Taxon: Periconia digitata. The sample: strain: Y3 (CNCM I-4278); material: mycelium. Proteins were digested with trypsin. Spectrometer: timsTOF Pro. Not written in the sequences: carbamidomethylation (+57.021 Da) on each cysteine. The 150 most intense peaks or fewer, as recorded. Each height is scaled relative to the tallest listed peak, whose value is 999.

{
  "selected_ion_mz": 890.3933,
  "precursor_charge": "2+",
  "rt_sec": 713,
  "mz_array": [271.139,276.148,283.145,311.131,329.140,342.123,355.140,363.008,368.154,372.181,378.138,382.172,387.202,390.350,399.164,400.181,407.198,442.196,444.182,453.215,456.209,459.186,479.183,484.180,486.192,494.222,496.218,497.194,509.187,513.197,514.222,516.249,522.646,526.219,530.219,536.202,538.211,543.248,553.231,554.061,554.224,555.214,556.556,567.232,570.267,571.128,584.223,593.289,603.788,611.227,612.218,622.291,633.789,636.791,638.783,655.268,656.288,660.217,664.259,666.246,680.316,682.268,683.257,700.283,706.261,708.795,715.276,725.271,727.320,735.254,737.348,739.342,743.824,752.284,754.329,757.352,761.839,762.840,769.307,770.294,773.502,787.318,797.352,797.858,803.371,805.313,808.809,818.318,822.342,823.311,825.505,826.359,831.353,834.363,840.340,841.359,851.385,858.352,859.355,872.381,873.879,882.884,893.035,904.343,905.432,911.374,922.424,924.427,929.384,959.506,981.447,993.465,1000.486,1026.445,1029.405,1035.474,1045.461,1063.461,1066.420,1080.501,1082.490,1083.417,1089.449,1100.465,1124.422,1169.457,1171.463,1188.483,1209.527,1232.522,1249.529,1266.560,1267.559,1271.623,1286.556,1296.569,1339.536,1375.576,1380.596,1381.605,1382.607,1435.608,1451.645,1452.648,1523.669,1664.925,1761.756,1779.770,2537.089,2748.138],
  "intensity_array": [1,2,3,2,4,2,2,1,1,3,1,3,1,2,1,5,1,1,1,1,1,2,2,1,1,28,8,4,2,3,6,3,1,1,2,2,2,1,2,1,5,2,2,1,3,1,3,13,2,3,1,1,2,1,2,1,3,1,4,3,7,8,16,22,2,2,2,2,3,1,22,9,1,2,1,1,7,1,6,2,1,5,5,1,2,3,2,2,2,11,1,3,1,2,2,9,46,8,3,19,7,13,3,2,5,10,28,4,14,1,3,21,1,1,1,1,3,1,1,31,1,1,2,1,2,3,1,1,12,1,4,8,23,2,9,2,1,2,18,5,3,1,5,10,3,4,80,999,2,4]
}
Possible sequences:
1) EGAAANGESAANGSVSMEK (confidence 0.99)
Modified residues: none
Chemical formula: C69H114N22O31S
Theoretical neutral mass: 1778.7741 Da
Matched intensity: 80%
Backbone bonds with an ion: 16 of 18
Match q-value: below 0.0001
Organism: Periconia digitata
Observed mass: 1778.772 Da
Interpreted peaks:
| m/z | ion |
|---|---|
| 276.148 | y2+ |
| 407.198 | y3+ |
| 494.222 | y4+ |
| 593.289 | y5+ |
| 680.316 | y6+ |
| 737.348 | y7+ |
| 851.385 | y8+ |
| 922.424 | y9+ |
| 993.465 | y10+ |
| 1080.501 | y11+ |
| 1209.527 | y12+ |
| 1266.560 | y13+ |
| 633.789 | y13++ |
| 1380.596 | y14+ |
| 1451.645 | y15+ |
| 761.839 | y16++ |
| 797.352 | y17++ |
| 329.140 | b4+ |
| 400.181 | b5+ |
| 514.222 | b6+ |
| 700.283 | b8+ |
| 787.318 | b9+ |
| 858.352 | b10+ |
| 929.384 | b11+ |
| 1100.465 | b13+ |
| 1286.556 | b15+ |
| 834.363 | y8-NH3+ |
| 1063.461 | y11-NH3+ |
| 1249.529 | y13-NH3+ |
| 311.131 | b4-H2O+ |
| 382.172 | b5-H2O+ |
| 496.218 | b6-H2O+ |
| 497.194 | b6-NH3+ |
| 553.231 | b7-H2O+ |
| 554.224 | b7-NH3+ |
| 682.268 | b8-H2O+ |
| 683.257 | b8-NH3+ |
| 769.307 | b9-H2O+ |
| 770.294 | b9-NH3+ |
| 840.340 | b10-H2O+ |
| 911.374 | b11-H2O+ |
| 1083.417 | b13-NH3+ |
| 1169.457 | b14-H2O+ |
| 1779.770 | precursor+ |
| 797.858 | y17++ isotope |
| 859.355 | b10+ isotope |
| 1381.605 | y14+ isotope |
| 1382.607 | y14+ 2nd isotope |